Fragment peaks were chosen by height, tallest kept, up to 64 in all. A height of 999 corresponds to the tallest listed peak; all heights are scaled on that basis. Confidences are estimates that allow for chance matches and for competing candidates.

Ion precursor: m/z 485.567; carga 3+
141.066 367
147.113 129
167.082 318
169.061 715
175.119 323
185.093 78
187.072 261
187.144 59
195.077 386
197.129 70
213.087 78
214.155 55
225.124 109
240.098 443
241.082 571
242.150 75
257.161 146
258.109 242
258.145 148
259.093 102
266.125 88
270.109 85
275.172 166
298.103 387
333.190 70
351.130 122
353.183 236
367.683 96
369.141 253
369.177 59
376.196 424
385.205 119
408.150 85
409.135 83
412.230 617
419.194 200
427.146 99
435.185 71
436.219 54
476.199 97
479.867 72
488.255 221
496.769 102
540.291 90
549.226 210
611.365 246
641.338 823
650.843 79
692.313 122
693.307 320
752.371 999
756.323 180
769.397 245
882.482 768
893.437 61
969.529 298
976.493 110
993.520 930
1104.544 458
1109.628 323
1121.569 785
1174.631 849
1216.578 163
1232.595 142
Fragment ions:
ion	m/z
y1 +K	147.113
y2 +Q	275.172
y3 +H	412.230
y4 +Q	540.291
y5 +T	641.338
y6 +Q	769.397
y6^2	385.205
y7 +L	882.482
b2 +EG	187.072
y2-H2O	257.161
y2-NH3	258.145
y6-NH3	752.371
y6-H2O^2	376.196
y8-NH3	993.520
y8-H2O^2	496.769
y9-H2O	1121.569
b2-H2O	169.061
b3-H2O	298.103
b4-H2O	427.146
internal QL-CO	214.155
internal EQ-H2O	240.098
internal EE-H2O	241.082
internal QL	242.150
internal EQ	258.109
internal EE	259.093
internal QH	266.125
Sequence: EGEEQLQTQHQK
Conf.: high
Alternative assignments: none in contention
Modified residues: none; Monoisotopic mass: 1453.6797 Da; Share of listed intensity explained: 57%; Backbone bonds with an ion: 8 of 11; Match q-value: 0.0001; Source protein: DNA-directed RNA polymerase II subunit RPB2 (Polr2b, Q8CFI7); Protein positions: 135-146; Neutral mass: 1453.679 Da; Order not fixed by the main ion series: E1-G2, E3-Q5

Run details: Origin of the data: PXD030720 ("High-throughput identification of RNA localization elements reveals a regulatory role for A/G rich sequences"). Origin (species): Mus musculus. The sample: material: RNA pull-down eluate from differentiated neuronal cell lysate; extract: desthiobiotinylated RNA affinity purification. Enzyme used for proteolysis: trypsin. Instrument of acquisition: Q Exactive HF. These are deconvoluted peaks, so an ion of higher charge, the precursor included, can appear at its 1+ m/z.